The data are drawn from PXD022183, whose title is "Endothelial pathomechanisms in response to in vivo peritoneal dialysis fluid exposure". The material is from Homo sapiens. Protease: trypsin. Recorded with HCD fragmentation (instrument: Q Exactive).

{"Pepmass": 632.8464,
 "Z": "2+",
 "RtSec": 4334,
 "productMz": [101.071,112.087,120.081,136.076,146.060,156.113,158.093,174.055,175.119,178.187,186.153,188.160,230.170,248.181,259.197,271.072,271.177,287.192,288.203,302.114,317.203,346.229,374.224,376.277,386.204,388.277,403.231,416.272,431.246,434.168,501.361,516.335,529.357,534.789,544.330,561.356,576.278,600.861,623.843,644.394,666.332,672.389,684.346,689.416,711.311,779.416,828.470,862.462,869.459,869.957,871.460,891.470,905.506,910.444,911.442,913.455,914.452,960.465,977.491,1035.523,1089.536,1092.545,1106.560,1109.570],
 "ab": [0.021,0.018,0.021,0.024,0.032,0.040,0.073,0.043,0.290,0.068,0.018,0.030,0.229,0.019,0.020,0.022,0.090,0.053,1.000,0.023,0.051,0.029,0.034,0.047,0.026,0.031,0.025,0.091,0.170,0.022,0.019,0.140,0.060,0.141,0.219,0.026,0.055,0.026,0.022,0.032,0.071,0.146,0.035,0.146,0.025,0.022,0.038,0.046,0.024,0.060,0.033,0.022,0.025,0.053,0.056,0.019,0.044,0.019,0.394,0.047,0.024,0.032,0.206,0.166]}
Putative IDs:
1. (tmt)-GSGIQW(kyn)DLR [good, 90%]
PTMs: a TMT 6/10/11-plex tag on the N-terminus and oxidation to kynurenine on W6; Elemental formula: C52[13C]4H90N15[15N]O17; Theoretical neutral mass: 1263.6774 Da; Precursor error: +0.6 ppm; Explained intensity: 62%; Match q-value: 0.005; Species: Homo sapiens; Order not shown by the fragments: none
Fragment assignments:
ion	m/z
y1	175.119
y2	288.203
y3	403.231
y7	891.470
b1	287.192
b2	374.224
b3	431.246
b4	544.330
b5	672.389
b6	862.462
b7	977.491
y1-NH3	158.093
y2-NH3	271.177
y3-NH3	386.204
y4-NH3	576.278
b7-NH3	960.465
a1	259.197
a2	346.229
a4	516.335
a5	644.394
precursor-H2O++	623.843
QW(kyn)D internal	434.168
imm(Q)	101.071
imm(R-NH3)	112.087
whole tag	230.170